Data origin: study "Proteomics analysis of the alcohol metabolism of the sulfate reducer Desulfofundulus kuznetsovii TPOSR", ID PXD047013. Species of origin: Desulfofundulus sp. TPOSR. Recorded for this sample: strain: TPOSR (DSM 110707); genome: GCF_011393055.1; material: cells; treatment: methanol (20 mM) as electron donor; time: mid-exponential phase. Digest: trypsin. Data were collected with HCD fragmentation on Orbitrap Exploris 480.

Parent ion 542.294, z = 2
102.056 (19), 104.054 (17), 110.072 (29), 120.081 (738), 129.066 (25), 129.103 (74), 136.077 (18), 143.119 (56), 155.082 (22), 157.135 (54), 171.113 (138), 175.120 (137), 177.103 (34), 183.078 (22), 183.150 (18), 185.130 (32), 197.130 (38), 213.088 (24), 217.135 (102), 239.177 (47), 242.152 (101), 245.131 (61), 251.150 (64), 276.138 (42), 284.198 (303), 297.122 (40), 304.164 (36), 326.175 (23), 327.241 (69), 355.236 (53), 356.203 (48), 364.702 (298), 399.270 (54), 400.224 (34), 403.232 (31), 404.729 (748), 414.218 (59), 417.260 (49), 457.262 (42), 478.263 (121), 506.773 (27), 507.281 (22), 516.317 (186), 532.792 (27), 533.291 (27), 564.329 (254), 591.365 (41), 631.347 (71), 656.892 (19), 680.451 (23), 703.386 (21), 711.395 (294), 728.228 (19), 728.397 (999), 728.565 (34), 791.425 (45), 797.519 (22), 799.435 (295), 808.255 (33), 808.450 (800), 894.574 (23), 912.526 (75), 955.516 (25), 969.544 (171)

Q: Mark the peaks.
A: 175.120 is y1 +R; 417.260 is y3 +NK; 564.329 is y4 +F; 711.395 is y5 +F; 356.203 is y5++; 808.450 is y6 +P; 404.729 is y6++; 955.516 is y7 +F; 478.263 is y7++; 506.773 is y8++ +G; 129.066 is b2 +AG; 276.138 is b3 +F; 791.425 is y6-NH3; 533.291 is parent-H2O++; 217.135 is internal FP-CO; 245.131 is internal FP; 120.081 is imm(F)

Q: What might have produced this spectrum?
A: AGFPFFNKR
Probability: 0.99

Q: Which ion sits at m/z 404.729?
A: Ion y6++ is the peak at m/z 404.729: the last 6 residues (PFFNKR), charge 2+.

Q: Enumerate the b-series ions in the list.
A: b2 and b3.

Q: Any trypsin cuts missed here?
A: Missed after K8; count 1.